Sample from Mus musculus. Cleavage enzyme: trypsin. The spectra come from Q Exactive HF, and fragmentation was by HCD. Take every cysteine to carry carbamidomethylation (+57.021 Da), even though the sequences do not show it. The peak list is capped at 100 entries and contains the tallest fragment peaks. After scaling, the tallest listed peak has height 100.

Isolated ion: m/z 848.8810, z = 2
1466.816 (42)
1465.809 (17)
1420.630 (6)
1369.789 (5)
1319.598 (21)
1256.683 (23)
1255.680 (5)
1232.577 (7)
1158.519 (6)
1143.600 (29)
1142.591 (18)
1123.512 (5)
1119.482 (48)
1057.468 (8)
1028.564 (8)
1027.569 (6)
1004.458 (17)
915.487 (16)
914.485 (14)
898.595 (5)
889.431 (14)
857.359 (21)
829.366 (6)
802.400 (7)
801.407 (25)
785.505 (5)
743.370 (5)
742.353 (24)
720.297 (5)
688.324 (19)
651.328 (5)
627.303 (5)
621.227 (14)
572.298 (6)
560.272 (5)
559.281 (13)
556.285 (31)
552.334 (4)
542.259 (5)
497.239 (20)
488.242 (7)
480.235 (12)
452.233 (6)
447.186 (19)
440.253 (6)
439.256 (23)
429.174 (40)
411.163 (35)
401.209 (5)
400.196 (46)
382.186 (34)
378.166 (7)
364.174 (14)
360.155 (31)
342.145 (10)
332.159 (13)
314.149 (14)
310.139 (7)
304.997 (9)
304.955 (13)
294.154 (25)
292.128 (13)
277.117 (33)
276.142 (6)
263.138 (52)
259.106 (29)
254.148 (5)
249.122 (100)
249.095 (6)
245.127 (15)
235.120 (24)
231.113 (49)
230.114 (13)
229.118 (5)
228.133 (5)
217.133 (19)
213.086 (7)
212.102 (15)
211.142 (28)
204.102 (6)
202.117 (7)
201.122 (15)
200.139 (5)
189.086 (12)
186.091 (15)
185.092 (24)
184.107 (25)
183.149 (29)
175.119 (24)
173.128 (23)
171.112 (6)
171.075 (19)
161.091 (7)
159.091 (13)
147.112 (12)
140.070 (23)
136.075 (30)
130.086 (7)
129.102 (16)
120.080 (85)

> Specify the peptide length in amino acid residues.
Number of residues: 14.

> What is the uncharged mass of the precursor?
1695.747 Da, obtained as 2 × (m/z − 1.00728).

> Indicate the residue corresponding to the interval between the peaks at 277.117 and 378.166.
Between the peaks lies a gap of 101.049, matching threonine (T), for which the residue mass is 101.048.

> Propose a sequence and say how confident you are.
EFTSIDDFWGVHPF (confidence 99%)

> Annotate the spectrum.
a2 at 249.12; Imm-F at 120.08; y2 at 263.14; y9 at 1119.48; y3 at 400.20; y3-H2O at 382.19; b2 at 277.12; b3-H2O at 360.16; y5 at 556.29; b2-H2O at 259.11; internal GVH at 294.15; y11 at 1319.60; b4-H2O at 447.19; y8 at 1004.46; y2-H2O at 245.13; y7 at 889.43; Imm-W at 159.09; internal WGVH at 480.24; b3 at 378.17; y10 at 1232.58; b5-H2O at 560.27

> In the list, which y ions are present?
y2, y3, y5, y7, y8, y9, y10 and y11.

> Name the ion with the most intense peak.
m/z 249.122 represents a2, namely the first 2 residues (EF), charge 1+, minus CO.

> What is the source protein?
Midasin (Mdn1, A2ANY6), residues 1691 to 1704.

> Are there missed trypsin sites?
Missed cleavages: none.